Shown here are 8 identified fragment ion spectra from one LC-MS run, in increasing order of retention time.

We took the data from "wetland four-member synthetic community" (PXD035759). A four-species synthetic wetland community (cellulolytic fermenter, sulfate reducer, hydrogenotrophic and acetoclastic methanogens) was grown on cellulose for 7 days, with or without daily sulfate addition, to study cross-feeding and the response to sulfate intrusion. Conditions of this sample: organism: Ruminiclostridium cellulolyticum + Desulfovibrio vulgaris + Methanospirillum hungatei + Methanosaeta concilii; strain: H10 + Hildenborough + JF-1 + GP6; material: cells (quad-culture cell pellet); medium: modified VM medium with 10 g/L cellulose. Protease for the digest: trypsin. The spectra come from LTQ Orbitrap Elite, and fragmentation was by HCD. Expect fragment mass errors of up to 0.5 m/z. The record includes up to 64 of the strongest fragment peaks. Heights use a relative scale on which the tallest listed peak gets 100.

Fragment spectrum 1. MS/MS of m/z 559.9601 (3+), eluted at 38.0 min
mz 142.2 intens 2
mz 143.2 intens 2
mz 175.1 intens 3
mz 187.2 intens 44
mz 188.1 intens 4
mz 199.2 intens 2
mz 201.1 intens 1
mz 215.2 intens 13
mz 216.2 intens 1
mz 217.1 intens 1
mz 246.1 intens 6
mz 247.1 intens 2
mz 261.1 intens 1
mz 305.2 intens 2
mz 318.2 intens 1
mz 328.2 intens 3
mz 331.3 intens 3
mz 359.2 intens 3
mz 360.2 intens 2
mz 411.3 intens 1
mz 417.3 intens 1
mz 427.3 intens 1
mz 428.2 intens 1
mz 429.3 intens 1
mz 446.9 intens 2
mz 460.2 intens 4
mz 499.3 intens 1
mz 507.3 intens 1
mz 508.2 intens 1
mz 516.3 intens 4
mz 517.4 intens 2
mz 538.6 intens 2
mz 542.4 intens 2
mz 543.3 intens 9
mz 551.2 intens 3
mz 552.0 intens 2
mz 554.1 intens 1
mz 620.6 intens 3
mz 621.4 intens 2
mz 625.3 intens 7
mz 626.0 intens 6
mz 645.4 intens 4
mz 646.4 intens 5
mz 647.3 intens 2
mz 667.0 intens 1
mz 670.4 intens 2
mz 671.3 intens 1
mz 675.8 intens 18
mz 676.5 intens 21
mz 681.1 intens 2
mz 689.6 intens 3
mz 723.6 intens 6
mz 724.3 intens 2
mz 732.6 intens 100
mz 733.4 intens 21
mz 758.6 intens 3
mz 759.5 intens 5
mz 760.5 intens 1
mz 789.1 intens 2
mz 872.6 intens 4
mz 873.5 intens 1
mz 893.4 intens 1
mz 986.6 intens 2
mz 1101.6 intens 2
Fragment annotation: 175.1 [y1 +R], 331.3 [y2 +R], 460.2 [y3 +E], 446.9 [y7^2], 625.3 [y10^2 +MPE], 675.8 [y11^2 +T], 732.6 [y12^2 +L], 215.2 [b2 +TI], 328.2 [b3 +L], 542.4 [b5-18], 543.3 [b5-17], 187.2 [a2]
Top candidate: TILTMPETMSIERR
Confidence in the match: near certain
Close rivals: none in contention
Elemental formula: C70H124N20O23S2
Calculated monoisotopic mass: 1676.8590 Da
Mass error: -0.3 ppm
Observed mass: 1676.858 Da

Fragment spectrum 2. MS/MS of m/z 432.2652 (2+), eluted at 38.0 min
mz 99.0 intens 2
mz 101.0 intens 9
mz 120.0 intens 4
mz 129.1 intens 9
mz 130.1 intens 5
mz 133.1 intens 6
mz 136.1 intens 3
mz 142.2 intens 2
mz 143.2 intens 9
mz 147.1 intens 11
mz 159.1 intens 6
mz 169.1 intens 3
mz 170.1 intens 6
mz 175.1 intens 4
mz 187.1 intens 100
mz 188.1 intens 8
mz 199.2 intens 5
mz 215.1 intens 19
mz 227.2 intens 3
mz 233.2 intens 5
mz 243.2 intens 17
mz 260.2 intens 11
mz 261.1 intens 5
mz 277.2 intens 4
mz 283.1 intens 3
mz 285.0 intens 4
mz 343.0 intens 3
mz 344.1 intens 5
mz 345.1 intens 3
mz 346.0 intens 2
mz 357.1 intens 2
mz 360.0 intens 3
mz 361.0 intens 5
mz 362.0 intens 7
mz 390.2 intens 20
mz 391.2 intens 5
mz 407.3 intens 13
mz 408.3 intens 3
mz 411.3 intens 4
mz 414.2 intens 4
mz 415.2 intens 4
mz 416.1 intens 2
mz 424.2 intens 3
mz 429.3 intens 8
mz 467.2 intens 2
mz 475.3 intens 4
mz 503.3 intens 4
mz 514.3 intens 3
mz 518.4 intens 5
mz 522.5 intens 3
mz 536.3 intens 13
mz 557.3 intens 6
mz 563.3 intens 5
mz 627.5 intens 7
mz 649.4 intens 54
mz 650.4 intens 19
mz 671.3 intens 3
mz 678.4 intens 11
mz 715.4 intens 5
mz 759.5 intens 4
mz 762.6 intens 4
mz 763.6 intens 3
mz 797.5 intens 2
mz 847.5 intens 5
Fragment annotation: 147.1 [y1 +K], 260.2 [y2 +I], 407.3 [y3 +F], 536.3 [y4 +E], 649.4 [y5 +I], 762.6 [y6 +L], 215.1 [b2 +TL], 129.1 [y1-18], 243.2 [y2-17], 390.2 [y3-17], 187.1 [a2], 120.0 [F immonium], 391.2 [y3-17 isotope], 408.3 [y3 isotope], 650.4 [y5 isotope]
Top candidate: TLIEFIK
Confidence in the match: near certain
Close rivals: none in contention
Elemental formula: C42H70N8O11
Calculated monoisotopic mass: 862.5164 Da
Mass error: -0.6 ppm
Observed mass: 862.516 Da

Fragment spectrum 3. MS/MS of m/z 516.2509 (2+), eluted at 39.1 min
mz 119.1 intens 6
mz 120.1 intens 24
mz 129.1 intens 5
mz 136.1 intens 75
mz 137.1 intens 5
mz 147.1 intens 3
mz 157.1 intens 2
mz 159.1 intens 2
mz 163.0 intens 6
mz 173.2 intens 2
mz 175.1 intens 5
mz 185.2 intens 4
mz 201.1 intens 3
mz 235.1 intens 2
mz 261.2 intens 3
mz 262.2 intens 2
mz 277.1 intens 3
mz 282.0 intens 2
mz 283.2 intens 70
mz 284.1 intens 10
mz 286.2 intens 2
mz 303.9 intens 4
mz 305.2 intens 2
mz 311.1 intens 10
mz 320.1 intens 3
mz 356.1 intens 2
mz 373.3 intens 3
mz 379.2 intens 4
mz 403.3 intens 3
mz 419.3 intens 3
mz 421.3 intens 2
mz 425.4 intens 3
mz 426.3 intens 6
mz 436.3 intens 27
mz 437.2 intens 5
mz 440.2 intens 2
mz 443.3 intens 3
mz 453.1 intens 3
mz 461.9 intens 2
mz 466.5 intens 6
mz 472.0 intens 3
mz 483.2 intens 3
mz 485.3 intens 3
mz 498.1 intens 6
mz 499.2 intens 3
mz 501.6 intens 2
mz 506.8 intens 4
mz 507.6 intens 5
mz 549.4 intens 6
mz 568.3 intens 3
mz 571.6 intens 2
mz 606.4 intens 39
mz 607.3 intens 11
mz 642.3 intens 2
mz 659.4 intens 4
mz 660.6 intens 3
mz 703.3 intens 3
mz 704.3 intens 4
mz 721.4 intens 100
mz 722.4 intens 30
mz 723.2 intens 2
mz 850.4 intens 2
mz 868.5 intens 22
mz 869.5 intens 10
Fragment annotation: 175.1 [y1 +R], 379.2 [y3 +GF], 436.3 [y4 +G], 549.4 [y5 +L], 606.4 [y6 +G], 721.4 [y7 +D], 868.5 [y8 +F], 311.1 [b2 +YF], 426.3 [b3 +D], 483.2 [b4 +G], 305.2 [y2-17], 419.3 [y4-17], 703.3 [y7-18], 704.3 [y7-17], 850.4 [y8-18], 283.2 [a2], 568.3 [a5], 120.1 [F immonium], 437.2 [y4 isotope], 607.3 [y6 isotope], 722.4 [y7 isotope], 869.5 [y8 isotope]
Top candidate: YFDGLGGFR
Confidence in the match: near certain
Close rivals: none in contention
Elemental formula: C49H66N12O13
Calculated monoisotopic mass: 1030.4872 Da
Mass error: +0.0 ppm
Observed mass: 1030.487 Da

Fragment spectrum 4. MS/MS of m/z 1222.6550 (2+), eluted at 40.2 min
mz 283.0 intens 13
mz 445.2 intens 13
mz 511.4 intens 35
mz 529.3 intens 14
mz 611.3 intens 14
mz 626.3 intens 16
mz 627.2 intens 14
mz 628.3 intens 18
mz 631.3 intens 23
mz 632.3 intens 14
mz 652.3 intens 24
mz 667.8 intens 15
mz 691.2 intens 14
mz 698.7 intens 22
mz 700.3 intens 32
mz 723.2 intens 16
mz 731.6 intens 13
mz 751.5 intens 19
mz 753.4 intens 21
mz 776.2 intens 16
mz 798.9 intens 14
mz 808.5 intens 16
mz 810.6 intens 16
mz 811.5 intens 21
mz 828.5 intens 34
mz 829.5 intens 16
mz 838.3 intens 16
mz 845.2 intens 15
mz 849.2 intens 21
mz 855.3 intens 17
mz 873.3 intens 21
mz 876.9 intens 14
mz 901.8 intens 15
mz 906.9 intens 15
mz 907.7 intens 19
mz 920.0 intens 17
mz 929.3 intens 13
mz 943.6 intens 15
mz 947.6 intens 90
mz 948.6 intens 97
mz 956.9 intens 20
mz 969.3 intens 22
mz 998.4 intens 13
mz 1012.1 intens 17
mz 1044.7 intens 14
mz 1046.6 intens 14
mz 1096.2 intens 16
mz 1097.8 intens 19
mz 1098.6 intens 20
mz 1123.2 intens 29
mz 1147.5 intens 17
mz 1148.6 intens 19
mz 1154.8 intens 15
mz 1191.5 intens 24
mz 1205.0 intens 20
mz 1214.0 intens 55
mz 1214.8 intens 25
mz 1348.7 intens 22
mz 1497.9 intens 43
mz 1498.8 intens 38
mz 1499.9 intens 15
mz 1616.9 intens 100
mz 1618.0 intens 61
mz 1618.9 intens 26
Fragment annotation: 751.5 [y7], 947.6 [y9 +PV], 1046.6 [y10 +V], 1616.9 [y16], 873.3 [y17^2 +K], 901.8 [y18^2 +G], 1044.7 [y21^2 +TAN], 529.3 [b6], 828.5 [b9 +NGK], 1097.8 [b12 +PGD], 1497.9 [b16], 511.4 [b6-18], 811.5 [b9-17], 700.3 [b8 or b15^2], 1214.0 [precursor-18^2], 829.5 [b9 isotope], 1498.8 [b16 isotope], 1618.0 [y16 isotope]
Top candidate: VTVGTANGKPGDTVTVPVTFADVAK
Confidence in the match: very likely
Close rivals: none in contention
Elemental formula: C108H178N28O36
Calculated monoisotopic mass: 2443.2959 Da
Mass error: -0.2 ppm
Observed mass: 2443.295 Da

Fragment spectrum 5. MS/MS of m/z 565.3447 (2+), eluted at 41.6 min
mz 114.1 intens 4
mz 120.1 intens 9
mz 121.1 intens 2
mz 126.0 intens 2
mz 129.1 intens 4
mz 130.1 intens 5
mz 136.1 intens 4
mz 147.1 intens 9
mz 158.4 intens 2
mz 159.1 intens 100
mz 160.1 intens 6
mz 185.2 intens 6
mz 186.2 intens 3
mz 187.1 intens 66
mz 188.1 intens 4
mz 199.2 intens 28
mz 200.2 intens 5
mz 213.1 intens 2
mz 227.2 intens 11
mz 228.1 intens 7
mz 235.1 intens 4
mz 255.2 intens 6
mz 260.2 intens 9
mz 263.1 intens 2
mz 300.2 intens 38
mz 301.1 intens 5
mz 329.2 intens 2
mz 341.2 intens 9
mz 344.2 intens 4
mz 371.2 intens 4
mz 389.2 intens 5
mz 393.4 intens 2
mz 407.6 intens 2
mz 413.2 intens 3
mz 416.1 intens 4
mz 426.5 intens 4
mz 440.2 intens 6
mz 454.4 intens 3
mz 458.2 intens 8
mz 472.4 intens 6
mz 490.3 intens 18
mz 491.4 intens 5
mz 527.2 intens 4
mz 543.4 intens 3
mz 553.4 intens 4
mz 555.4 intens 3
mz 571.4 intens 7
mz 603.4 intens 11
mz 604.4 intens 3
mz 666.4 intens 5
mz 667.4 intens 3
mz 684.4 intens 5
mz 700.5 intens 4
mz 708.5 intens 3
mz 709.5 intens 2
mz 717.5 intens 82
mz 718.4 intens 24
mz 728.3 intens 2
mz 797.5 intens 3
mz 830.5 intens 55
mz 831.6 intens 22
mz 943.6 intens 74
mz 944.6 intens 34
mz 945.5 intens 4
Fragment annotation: 147.1 [y1 +K], 260.2 [y2 +I], 389.2 [y3 +E], 490.3 [y4 +T], 603.4 [y5 +I], 717.5 [y6 +N], 830.5 [y7 +I], 943.6 [y8 +L], 187.1 [b2 +SV], 300.2 [b3 +L], 413.2 [b4 +I], 527.2 [b5 +N], 129.1 [y1-18], 130.1 [y1-17], 371.2 [y3-18], 700.5 [y6-17], 159.1 [a2], 491.4 [y4 isotope], 604.4 [y5 isotope], 718.4 [y6 isotope], 831.6 [y7 isotope], 944.6 [y8 isotope]
Top candidate: SVLINITEIK
Confidence in the match: near certain
Close rivals: none in contention
Elemental formula: C51H92N12O16
Calculated monoisotopic mass: 1128.6754 Da
Mass error: -0.5 ppm
Observed mass: 1128.675 Da

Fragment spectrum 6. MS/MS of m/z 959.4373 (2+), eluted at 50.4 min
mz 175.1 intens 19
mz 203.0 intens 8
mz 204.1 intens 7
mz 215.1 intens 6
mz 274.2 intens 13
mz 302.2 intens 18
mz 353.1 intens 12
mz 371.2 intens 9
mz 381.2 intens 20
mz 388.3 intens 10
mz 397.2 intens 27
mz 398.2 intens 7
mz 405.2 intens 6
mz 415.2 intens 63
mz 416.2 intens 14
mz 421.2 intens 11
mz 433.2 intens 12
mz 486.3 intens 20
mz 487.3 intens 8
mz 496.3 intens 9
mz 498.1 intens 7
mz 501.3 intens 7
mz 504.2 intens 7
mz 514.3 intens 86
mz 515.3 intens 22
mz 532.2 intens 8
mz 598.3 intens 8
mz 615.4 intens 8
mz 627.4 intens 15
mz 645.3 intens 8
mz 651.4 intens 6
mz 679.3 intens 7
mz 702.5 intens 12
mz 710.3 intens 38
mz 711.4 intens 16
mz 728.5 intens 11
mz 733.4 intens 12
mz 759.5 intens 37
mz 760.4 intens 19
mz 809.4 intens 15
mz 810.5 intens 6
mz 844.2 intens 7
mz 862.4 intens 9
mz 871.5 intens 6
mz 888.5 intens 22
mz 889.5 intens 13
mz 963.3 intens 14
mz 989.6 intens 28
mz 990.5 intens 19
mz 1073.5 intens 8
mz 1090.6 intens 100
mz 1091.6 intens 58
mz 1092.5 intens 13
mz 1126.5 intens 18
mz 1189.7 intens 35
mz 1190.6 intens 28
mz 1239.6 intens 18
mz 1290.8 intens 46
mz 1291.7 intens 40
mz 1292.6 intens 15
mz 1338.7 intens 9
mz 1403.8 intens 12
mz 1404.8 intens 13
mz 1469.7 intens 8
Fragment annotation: 733.4 [y7], 862.4 [y8 +E], 963.3 [y9 +T], 1126.5 [y10 +Y], 1239.6 [y11 +L], 1338.7 [y12 +V], 1469.7 [y13 +M], 302.2 [b3 +FPG], 679.3 [b6 +FMV], 274.2 [a3], 421.2 [a4], 651.4 [a6]
Top candidate: FPGFMVLYTEGNDNEGK
Confidence in the match: very likely
Close rivals: none in contention
Elemental formula: C86H124N20O28S
Calculated monoisotopic mass: 1916.8615 Da
Mass error: -0.7 ppm
Observed mass: 1916.860 Da

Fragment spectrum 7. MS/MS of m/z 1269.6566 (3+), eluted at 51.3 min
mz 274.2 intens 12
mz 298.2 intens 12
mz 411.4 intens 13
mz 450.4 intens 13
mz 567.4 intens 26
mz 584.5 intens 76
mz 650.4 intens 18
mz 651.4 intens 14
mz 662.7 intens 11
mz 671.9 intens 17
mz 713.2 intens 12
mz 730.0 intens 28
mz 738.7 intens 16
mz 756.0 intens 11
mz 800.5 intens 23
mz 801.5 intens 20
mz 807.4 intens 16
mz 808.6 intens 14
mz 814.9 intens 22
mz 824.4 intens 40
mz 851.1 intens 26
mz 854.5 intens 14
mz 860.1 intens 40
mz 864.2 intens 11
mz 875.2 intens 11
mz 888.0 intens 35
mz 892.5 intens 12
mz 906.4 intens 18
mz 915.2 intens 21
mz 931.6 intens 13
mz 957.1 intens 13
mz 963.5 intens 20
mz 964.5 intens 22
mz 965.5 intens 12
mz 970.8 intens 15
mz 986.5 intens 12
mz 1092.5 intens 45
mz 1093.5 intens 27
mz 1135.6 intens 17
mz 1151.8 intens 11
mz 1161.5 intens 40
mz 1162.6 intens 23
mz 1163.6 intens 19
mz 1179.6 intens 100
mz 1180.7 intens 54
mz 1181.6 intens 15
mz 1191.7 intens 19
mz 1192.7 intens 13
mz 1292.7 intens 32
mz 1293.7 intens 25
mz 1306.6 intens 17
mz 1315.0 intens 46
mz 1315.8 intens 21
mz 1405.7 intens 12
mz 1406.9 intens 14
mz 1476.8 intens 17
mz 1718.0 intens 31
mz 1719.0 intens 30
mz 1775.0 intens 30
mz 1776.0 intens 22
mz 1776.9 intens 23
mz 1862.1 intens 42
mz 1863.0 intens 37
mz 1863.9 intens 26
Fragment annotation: 584.5 [y5], 800.5 [y7 +SE], 963.5 [y8 +Y], 1092.5 [y9 +E], 1191.7 [y10 +V], 1292.7 [y11 +T], 1405.7 [y12 +L], 1718.0 [y15 +PNT], 1775.0 [y16 +G], 888.0 [y16^2], 1862.1 [y17 +S], 931.6 [y17^2], 1315.0 [y25^2], 274.2 [b3 +SDA], 892.5 [b8], 1179.6 [b11 +STV], 1476.8 [b14 +PTV], 824.4 [b16^2 +LG], 567.4 [y5-17], 1161.5 [b11-18], 915.2 [b18-18^2], 1093.5 [y9 isotope], 1180.7 [b11 isotope], 1192.7 [y10 isotope], 1293.7 [y11 isotope], 1719.0 [y15 isotope], 1776.0 [y16 isotope], 1863.0 [y17 isotope]
Top candidate: SDAVKFEDSTVPTVLGVTVSGPNTLTVEYSEPVQLK
Confidence in the match: very likely
Close rivals: none in contention
Elemental formula: C169H272N40O59
Calculated monoisotopic mass: 3805.9513 Da
Mass error: -0.9 ppm
Observed mass: 3805.948 Da

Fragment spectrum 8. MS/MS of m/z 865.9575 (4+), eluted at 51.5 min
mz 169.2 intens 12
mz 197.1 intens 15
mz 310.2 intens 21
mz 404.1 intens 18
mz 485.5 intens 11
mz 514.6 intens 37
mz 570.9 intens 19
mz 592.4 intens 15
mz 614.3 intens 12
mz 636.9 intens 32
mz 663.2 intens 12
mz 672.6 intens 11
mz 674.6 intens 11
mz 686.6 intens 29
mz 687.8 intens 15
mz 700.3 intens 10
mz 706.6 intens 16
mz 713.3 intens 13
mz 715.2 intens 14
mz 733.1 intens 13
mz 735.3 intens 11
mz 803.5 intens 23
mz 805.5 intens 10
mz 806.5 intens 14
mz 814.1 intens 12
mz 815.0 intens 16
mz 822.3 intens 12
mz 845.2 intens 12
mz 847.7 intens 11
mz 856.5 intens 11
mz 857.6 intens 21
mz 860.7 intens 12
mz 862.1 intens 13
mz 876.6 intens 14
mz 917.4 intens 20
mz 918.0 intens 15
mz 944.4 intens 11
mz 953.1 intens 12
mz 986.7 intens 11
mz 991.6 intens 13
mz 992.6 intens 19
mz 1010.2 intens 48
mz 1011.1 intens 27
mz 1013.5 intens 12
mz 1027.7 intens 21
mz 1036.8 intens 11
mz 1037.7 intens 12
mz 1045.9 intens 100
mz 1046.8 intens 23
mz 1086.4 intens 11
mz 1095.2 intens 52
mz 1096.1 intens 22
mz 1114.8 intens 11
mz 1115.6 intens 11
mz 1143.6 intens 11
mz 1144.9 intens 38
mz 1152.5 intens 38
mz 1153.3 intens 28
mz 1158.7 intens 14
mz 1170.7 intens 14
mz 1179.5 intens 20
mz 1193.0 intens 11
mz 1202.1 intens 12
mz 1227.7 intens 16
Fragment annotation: 706.6 [y6], 805.5 [y7 +V], 876.6 [y8 +A], 991.6 [y9 +D], 803.5 [y15^2], 953.1 [y18^2 +ADI], 1010.2 [y19^2 +N], 1045.9 [y20^2 +A], 1095.2 [y21^2 +V], 1152.5 [y22^2 +N], 857.6 [b8], 1158.7 [b11 +STI], 636.9 [b12^2 +N], 686.6 [b13^2 +V], 1179.5 [b23^2], 1027.7 [b10-18]
Top candidate: KALLSQDTSTINVANADINKDGSIDAVDFALLK
Confidence in the match: near certain
Close rivals: none in contention
Elemental formula: C150H250N40O53
Calculated monoisotopic mass: 3459.8097 Da
Mass error: -2.5 ppm
Observed mass: 3459.801 Da